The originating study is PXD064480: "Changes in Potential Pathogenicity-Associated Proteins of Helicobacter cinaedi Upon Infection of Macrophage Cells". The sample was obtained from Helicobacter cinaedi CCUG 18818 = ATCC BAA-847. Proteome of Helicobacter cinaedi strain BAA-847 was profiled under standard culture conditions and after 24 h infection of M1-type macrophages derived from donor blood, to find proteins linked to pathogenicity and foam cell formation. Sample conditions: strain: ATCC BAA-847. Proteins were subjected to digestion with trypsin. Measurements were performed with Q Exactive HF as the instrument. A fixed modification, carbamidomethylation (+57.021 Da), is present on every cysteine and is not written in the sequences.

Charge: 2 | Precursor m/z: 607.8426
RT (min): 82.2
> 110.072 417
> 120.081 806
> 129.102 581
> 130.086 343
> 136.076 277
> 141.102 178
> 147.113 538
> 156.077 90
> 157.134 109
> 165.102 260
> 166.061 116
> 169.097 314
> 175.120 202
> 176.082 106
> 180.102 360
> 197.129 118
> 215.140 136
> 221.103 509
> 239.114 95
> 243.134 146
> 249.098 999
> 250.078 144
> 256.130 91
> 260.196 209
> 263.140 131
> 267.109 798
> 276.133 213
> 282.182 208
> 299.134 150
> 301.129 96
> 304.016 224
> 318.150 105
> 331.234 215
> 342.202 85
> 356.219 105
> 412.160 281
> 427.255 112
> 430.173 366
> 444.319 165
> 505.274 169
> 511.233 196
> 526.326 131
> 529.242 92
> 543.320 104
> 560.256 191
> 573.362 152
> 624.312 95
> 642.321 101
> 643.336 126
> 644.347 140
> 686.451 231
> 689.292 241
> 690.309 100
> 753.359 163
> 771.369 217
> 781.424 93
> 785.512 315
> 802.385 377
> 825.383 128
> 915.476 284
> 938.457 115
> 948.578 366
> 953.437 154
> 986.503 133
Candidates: {"EHYVIEIALK": "99%"}
Elemental formula: C57H91N13O16; Calculated monoisotopic mass: 1213.6707 Da; Backbone bonds with an ion: 9 of 9; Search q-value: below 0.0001; Stretches of unproven order: none
Assignments: immonium H = 110.072; y1-H2O = 129.102; y1-NH3 = 130.086; immonium Y = 136.076; y1 = 147.113; internal IE-CO = 215.140; a2 = 239.114; internal IE = 243.134; b2-H2O = 249.098; y2 = 260.196; internal YV = 263.140; b2 = 267.109; internal HY = 301.129; y3 = 331.234; internal VIE = 342.202; internal IEI = 356.219; b3-H2O = 412.160; internal IEIA = 427.255; b3 = 430.173; y4 = 444.319; b4-H2O = 511.233; b4 = 529.242; y9 2+ = 543.320; y5 = 573.362; b5-H2O = 624.312; b5 = 642.321; y6 = 686.451; b6-H2O = 753.359; b6 = 771.369; y7 = 785.512; y8 = 948.578